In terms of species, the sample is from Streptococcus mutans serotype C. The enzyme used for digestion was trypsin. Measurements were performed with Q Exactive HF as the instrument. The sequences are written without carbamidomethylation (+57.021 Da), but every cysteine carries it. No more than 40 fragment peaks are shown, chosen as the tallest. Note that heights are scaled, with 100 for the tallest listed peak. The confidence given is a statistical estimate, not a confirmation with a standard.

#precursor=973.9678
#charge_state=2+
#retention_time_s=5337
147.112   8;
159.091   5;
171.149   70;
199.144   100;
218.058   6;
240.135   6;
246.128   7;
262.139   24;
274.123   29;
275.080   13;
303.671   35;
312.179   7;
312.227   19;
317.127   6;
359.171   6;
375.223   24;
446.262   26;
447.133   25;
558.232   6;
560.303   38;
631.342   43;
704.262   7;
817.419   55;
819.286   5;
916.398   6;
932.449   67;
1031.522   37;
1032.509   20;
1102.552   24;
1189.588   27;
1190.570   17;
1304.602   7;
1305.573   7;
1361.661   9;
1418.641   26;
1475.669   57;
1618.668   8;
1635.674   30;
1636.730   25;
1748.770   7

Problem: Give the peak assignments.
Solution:
147.112 y1+
262.139 y2+
375.223 y3+
446.262 y4+
560.303 y5+
631.342 y6+
817.419 y7+
932.449 y8+
1031.522 y9+
1102.552 y10+
1189.588 y11+
1304.602 y12+
1418.641 y14+
1475.669 y15+
1748.770 y17+
199.144 b2+
312.227 b3+
1618.668 y16-NH3+
171.149 a2+
218.058 internal-CG
246.128 internal-IC-CO
274.123 internal-IC
275.080 internal-CGG
159.091 imm(W)

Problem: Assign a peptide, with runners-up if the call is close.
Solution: VVICGGGDSAVDWANALDK
Confidence: 0.99

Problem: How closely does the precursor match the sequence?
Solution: Theory gives m/z 973.9675; the error is then +0.3 ppm.

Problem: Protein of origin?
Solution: Ferredoxin--NADP reductase (SMU_869, Q8DUN5), residues 163 to 181.